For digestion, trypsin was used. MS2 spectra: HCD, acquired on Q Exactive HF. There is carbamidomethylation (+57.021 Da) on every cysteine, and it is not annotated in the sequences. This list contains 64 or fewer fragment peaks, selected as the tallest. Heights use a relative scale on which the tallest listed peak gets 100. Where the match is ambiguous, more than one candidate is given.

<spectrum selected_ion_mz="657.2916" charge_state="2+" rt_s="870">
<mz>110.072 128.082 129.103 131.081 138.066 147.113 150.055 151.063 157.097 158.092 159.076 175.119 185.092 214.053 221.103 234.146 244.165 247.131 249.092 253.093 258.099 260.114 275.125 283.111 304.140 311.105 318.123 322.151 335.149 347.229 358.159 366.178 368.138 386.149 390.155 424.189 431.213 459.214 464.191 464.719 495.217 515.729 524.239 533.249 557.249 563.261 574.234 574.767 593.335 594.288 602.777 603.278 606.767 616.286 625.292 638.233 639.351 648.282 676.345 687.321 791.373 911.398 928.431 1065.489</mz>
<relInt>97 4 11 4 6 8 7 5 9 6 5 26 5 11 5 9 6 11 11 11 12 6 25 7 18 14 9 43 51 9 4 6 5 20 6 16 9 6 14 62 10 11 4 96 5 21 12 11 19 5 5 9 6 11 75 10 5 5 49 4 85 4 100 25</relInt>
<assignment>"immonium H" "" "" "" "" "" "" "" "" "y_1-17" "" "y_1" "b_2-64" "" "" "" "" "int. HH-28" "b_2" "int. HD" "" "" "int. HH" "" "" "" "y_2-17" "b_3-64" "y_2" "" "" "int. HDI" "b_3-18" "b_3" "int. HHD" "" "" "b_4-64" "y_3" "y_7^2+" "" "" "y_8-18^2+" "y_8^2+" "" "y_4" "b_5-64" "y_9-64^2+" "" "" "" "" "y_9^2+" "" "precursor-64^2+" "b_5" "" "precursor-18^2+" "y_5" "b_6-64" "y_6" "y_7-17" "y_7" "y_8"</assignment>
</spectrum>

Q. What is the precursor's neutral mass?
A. It comes to 1312.569 Da, via (m/z − 1.00728) × 2.

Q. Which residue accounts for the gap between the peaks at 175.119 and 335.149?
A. Gap of 160.030 observed, consistent with residue mass 160.031 for cysteine (C) with carbamidomethylation.

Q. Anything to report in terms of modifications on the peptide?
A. Yes, specifically oxidation on M2.

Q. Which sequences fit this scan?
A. TM(ox)HHDIVECR
Confidence in the match: very strong, 99%

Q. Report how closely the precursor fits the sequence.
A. m/z (calc) = 657.2899; error = +2.6 ppm.

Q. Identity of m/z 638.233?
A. Assignment for m/z 638.233: b_5, i.e. the first 5 residues (TMHHD), charge 1+.